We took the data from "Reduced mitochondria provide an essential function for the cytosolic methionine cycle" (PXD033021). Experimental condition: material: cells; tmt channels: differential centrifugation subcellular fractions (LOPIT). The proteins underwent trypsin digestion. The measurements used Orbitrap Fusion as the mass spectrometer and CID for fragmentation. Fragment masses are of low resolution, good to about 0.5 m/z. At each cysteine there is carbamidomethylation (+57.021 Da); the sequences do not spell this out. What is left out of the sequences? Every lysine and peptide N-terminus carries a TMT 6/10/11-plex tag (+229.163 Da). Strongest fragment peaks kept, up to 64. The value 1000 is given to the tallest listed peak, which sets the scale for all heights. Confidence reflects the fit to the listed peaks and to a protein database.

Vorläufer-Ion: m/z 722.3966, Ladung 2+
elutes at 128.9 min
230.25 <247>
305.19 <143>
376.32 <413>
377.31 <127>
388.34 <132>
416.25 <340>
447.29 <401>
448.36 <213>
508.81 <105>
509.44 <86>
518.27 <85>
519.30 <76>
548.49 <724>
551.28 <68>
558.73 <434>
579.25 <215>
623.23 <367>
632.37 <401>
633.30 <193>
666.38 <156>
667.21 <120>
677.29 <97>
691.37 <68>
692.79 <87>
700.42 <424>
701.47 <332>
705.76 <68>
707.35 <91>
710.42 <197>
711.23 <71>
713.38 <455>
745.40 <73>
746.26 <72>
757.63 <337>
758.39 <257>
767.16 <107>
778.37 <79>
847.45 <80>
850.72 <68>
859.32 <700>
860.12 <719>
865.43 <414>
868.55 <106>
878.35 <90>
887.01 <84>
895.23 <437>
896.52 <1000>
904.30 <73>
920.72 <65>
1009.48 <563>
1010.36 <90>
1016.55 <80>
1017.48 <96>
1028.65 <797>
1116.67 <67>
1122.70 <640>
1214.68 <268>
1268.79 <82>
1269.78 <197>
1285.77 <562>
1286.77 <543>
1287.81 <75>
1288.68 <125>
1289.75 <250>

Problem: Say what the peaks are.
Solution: 305.19 = y2-NH3; 388.34 = a1; 416.25 = b1; 548.49 = y4; 551.28 = a2; 579.25 = b2; 666.38 = b3; 677.29 = y5; 713.38 = p-H2O²⁺; 778.37 = y6; 847.45 = y7-H2O; 865.43 = y7; 868.55 = a5; 896.52 = b5; 1009.48 = b6; 1010.36 = b6 M+1; 1028.65 = y8; 1122.70 = b7; 1269.78 = b8

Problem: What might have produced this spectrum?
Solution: {"WYSTELLFR": "firm, 99%"}

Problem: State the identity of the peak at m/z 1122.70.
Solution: m/z 1122.70 is b7: the first 7 residues (WYSTELL), charge 1+.

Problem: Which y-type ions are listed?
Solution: y4, y5, y6, y7 and y8.